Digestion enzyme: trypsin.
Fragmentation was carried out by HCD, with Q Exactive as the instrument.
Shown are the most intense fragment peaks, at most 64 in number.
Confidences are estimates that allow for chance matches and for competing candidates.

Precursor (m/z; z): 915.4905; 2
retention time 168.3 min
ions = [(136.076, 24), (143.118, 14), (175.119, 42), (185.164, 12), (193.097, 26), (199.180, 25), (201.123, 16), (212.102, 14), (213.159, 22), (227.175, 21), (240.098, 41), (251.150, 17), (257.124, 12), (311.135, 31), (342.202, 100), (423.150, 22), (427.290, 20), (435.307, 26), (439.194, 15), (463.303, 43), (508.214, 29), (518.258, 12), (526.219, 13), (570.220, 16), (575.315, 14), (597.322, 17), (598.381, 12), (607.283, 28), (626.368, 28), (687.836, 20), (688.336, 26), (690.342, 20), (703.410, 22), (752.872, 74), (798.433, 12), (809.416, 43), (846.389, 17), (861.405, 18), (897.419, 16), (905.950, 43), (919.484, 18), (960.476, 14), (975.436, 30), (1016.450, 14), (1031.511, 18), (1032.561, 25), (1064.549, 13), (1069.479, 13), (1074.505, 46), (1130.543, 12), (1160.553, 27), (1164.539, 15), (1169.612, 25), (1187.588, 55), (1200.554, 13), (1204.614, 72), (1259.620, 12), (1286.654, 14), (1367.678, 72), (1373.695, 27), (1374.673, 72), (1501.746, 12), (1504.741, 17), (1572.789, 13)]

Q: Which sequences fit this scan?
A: LVLHYGDLTDSTNLIR (confidence 0.99)

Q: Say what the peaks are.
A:
| m/z | ion |
|---|---|
| 752.872 | y13++ |
| 1367.678 | y12 |
| 1204.614 | y11 |
| 1187.588 | y11-NH3 |
| 463.303 | b4 |
| 809.416 | y14++ |
| 175.119 | y1 |
| 626.368 | b5 |
| 435.307 | a4 |
| 1032.561 | y9 |
| 136.076 | immonium Y |
| 703.410 | y6 |
| 213.159 | b2 |
| 919.484 | y8 |
| 1504.741 | y13 |
| 185.164 | a2 |